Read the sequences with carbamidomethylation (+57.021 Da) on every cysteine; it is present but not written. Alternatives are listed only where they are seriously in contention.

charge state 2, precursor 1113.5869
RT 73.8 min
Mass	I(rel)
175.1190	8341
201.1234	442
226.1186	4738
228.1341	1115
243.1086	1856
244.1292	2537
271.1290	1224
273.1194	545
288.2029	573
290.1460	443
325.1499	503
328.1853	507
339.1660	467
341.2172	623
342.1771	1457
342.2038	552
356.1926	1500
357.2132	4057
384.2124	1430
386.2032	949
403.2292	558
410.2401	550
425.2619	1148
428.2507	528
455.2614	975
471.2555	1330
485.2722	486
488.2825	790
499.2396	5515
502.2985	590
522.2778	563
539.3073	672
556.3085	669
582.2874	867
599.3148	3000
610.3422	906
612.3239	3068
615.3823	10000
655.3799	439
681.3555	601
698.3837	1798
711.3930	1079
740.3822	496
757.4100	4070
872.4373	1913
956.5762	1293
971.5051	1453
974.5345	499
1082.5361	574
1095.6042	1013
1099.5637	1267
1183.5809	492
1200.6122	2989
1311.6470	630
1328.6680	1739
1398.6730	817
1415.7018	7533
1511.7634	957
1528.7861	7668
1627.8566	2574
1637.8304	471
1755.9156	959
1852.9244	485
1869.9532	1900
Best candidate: [Carbamyl]-SIINQVLSQTQVDFANHLR
Assignment confidence: confident
Modified residues: carbamylation on the N-terminus
Theoretical neutral mass: 2225.1553 Da
Mass error: +1.8 ppm
Share of listed intensity explained: 70%
Observed mass: 2225.159 Da
Stretches of unproven order: S1-I2
Peak assignments:
mz,ion
175.1190,y1
1528.7861,y13
1415.7018,y12
226.1186,b2-H2O
757.4100,y6
357.2132,b3
599.3148,b5
1200.6122,y10
1627.8566,y14
244.1292,b2
872.4373,y7
1869.9532,y16
243.1086,int. NQ
698.3837,b6
1328.6680,y11
356.1926,int. INQ
342.1771,int. NQV
971.5051,y8
471.2555,b4
1099.5637,y9
425.2619,y3
228.1341,int. IN
455.2614,int. INQV
1755.9156,y15
1511.7634,y13-NH3
610.3422,y5
582.2874,b5-NH3
1398.6730,y12-NH3
539.3073,y4
1311.6470,y11-NH3
341.2172,int. IIN
681.3555,b6-NH3
1082.5361,y9-NH3
288.2029,y2
522.2778,y4-NH3
428.2507,int. QVLS
740.3822,y6-NH3
1183.5809,y10-NH3
1852.9244,y16-NH3
201.1234,int. LS

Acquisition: In terms of species, the sample is from Homo sapiens. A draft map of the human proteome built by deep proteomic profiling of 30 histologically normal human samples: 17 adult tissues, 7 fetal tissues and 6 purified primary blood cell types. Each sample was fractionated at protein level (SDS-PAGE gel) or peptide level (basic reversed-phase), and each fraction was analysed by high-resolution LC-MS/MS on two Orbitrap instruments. The sample: clinical group: histologically normal; time: fetal; material: testis; extract: basic reversed-phase peptide fractionation; method: basic reversed-phase fractionation, LTQ Orbitrap Elite; fraction: 02. The proteins underwent trypsin digestion. The spectra were recorded with HCD fragmentation.